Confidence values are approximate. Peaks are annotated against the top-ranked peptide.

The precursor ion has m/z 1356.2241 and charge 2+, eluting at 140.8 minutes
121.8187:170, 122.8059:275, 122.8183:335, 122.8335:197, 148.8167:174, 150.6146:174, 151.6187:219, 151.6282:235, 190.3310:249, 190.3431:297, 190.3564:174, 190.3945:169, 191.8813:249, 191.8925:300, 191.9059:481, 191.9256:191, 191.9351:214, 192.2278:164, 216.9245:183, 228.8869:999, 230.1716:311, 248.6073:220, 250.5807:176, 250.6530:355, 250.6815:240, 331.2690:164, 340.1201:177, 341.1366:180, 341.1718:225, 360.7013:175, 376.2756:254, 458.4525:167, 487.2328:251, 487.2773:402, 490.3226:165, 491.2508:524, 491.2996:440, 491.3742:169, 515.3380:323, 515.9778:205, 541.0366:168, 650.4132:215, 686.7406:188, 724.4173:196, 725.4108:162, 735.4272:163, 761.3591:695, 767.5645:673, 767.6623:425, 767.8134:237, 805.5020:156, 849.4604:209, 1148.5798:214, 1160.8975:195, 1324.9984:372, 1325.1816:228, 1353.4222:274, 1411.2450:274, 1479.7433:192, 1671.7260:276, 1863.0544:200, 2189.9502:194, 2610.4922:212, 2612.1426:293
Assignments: whole tag at 230.1716, y1 at 376.2756, y2 at 490.3226, b3 at 515.3380, y4 at 724.4173, b5 at 735.4272, b6 at 849.4604, b9 at 1148.5798
Candidate: (+229.16)-ATIYGNSPDVGNVEEVLSFNK(+229.16) (90%)
Mods: a TMT 6/10/11-plex tag on the N-terminus and a TMT 6/10/11-plex tag on K21 | Formula: C115[13C]8H193N27[15N]2O39 | Monoisotopic mass: 2710.4220 Da | Mass error: +4.3 ppm | Explained intensity: 11% | Bond coverage: 7 of 20 | Observed mass: 2710.434 Da

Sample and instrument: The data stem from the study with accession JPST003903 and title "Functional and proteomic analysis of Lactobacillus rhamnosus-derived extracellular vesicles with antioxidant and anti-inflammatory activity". The material is from Lacticaseibacillus rhamnosus. Sample conditions: strain: BS-Pro-8 (KCTC 15876BP); material: bacterial vesicles (extracellular vesicles and cell-derived vesicles, pooled); method: TMT 6-plex, nano-LC C18, Orbitrap Exploris 480; tmt channels: extracellular vesicles and cell-derived vesicles. Proteins were proteolysed with trypsin. Fragmentation used: HCD.